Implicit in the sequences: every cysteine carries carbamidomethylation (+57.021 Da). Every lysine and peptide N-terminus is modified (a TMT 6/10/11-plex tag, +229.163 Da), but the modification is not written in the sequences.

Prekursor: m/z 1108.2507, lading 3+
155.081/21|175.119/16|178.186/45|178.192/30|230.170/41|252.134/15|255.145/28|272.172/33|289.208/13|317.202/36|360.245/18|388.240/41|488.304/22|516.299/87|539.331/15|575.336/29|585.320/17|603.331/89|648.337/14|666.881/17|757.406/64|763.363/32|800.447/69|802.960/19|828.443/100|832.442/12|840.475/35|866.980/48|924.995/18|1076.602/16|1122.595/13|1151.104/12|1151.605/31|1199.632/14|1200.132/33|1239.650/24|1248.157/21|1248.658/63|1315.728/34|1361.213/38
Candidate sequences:
* SAQSPGAPPGPGLEDEVATPAAPRPGFPAVPR: 0.90
Calculated monoisotopic mass: 3321.7309 Da
Precursor error: -0.2 ppm
Intensity explained: 80%
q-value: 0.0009
From protein: Perilipin-1 (PLIN1, O60240)
Residues: 458-489
Species: Homo sapiens
Measured neutral mass: 3321.730 Da
Annotated peaks: int PG = 155.08, y1 = 175.12, whole tag = 230.17, int PPG = 252.13, y2-NH3 = 255.15, y2 = 272.17, a1 = 289.21, b1 = 317.20, a2 = 360.25, b2 = 388.24, a3 = 488.30, b3 = 516.30, y5 = 539.33, a4 = 575.34, b4-H2O = 585.32, b4 = 603.33, y13 2+ = 666.88, b6 = 757.41, a7 = 800.45, b7 = 828.44, y8 = 840.48, y17 2+ = 866.98, y10-NH3 = 1076.60, y22 2+ = 1122.60, y23 2+ = 1151.10, y23 2+ iso1 = 1151.61, y24 2+ = 1199.63, y24 2+ iso1 = 1200.13, y25-NH3 2+ = 1239.65, y25 2+ = 1248.16, y13-NH3 = 1315.73

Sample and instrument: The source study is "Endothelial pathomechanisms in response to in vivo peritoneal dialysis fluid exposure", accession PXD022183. The sample under study is from Homo sapiens. Protease for the digest: trypsin. The spectra come from Q Exactive, and fragmentation was by HCD.